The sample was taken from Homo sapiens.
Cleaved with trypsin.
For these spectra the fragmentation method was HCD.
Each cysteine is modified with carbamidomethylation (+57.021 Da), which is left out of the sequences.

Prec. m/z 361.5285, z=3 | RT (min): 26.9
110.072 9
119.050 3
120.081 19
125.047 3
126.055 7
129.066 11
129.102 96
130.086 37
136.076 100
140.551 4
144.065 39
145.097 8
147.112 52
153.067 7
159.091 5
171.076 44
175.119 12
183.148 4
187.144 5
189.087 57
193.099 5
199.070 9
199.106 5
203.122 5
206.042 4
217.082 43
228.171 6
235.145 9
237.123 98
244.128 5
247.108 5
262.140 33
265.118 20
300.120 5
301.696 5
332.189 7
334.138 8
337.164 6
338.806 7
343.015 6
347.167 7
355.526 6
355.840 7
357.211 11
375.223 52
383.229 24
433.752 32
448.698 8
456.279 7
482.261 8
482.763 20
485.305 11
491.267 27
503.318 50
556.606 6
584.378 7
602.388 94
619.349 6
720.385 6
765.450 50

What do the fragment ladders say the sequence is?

Precursor m/z 361.5285, charge 3+, neutral mass 1081.564 Da.

The y series is read from the C-terminus and starts from water plus a proton (19.018):
y1 147.112: +128.094 = K
y2 262.140: +115.028 = D
y3 375.223: +113.083 = L/I
y4 503.318: +128.095 = K
y5 602.388: +99.070 = V
y6 765.450: +163.062 = Y
The whole peptide (MH+) lies 317.12 above the last y ion, matching a gap that may be M + W (this step gives no order)

From these steps alone: <317.12>YVKLDK. L stands for leucine or isoleucine, which have the same mass.

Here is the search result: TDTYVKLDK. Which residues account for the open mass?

- TDT: calculated 317.122, observed 317.12
Total: 1081.566 Da calculated, 1081.564 Da from the precursor.

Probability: 99%
Ion assignments:
147.112	y1
262.140	y2
375.223	y3
503.318	y4
602.388	y5
301.696	y5 2+
765.450	y6
383.229	y6 2+
433.752	y7 2+
491.267	y8 2+
217.082	b2
129.102	y1-H2O
130.086	y1-NH3
244.128	y2-H2O
357.211	y3-H2O
485.305	y4-H2O
584.378	y5-H2O
482.261	y8-H2O 2+
199.070	b2-H2O
300.120	b3-H2O
189.087	a2
355.526	precursor-H2O 3+
228.171	int(VK)
237.123	int(TY-CO)
247.108	int(TY-H2O)
265.118	int(TY)
456.279	int(VKLD)
136.076	imm Y